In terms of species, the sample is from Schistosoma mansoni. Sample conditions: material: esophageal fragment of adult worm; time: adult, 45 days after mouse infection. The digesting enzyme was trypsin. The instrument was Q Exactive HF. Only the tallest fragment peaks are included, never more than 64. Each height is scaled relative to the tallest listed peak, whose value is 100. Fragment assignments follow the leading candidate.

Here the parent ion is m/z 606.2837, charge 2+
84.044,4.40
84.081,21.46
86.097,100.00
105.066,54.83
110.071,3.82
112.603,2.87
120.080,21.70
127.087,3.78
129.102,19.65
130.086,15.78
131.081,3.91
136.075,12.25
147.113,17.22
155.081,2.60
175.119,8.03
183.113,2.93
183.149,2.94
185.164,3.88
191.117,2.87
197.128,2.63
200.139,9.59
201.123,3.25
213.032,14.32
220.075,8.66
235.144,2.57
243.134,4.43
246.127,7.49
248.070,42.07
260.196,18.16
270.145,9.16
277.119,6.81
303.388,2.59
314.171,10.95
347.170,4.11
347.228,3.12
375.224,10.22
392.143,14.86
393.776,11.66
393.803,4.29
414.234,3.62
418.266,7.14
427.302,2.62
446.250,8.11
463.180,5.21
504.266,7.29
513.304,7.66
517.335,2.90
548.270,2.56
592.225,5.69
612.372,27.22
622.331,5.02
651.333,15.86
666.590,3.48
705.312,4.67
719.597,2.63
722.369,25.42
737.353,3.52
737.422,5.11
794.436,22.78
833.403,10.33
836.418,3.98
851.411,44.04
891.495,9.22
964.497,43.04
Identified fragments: 147.113 = y1 +K | 260.196 = y2 +L | 375.224 = y3 +D | 504.266 = y4 +E | 651.333 = y5 +F | 722.369 = y6 +A | 851.411 = y7 +E | 964.497 = y8 +I | 248.070 = b2 +SC[Carbamidomethyl] | 129.102 = y1-H2O | 130.086 = y1-NH3 | 833.403 = y7-H2O | 220.075 = a2 | 243.134 = internal IE | 277.119 = internal FE | 314.171 = internal IEA | 392.143 = internal FED | 463.180 = internal AFED | 84.044 = imm E-H2O | 84.081 = imm K-NH3 | 86.097 = imm L/I | 120.080 = imm F
Peptide candidates:
  SC[Carbamidomethyl]IEAFEDLK [0.99]
Modified residues: carbamidomethylation on C2; Explained intensity: 60%; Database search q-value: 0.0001; From protein: Cofilin, actophorin, putative (G4LX89); Residues: 10-19; Order not fixed by the main ion series: S1-C2